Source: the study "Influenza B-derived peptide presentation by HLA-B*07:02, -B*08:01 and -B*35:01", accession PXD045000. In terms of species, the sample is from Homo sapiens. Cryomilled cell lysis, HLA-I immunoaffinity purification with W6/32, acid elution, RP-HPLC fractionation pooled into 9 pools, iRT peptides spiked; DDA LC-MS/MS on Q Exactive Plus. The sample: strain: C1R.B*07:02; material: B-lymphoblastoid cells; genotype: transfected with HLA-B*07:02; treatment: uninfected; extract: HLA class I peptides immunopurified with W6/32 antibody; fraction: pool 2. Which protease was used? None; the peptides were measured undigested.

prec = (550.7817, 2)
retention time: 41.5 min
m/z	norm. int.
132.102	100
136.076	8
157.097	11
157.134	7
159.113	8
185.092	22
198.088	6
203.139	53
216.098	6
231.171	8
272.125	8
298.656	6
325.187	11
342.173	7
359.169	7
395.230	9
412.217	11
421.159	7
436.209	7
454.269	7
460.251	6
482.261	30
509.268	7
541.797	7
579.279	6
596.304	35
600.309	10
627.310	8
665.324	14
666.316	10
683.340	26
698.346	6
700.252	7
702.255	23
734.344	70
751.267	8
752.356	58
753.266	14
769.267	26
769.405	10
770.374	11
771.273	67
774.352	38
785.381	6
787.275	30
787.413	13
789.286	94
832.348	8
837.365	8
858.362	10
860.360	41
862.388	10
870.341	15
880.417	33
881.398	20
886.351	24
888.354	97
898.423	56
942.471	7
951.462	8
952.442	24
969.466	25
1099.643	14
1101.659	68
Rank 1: SPSPINSSQAL (0.95)
Molecular formula: C46H77N13O18 | Monoisotopic mass: 1099.5510 Da | Error: -1.9 ppm | Matched intensity: 43% | Backbone bonds with an ion: 8 of 10 | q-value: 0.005 | Protein: Nuclear pore complex protein Nup153 (NUP153, P49790) | Measured neutral mass: 1099.549 Da
Labelled peaks:
132.102  y1
752.356  b8-H2O
898.423  b9
203.139  y2
596.304  b6
880.417  b9-H2O
482.261  b5
683.340  b7
969.466  b10
952.442  b10-NH3
185.092  b2
881.398  b9-NH3
665.324  b7-H2O
412.217  int. SPIN
770.374  b8
325.187  int. PIN
157.097  a2
666.316  b7-NH3
395.230  int. PSPI
272.125  b3
951.462  b10-H2O
627.310  int. PINSSQ
509.268  int. PSPIN
454.269  a5
579.279  b6-NH3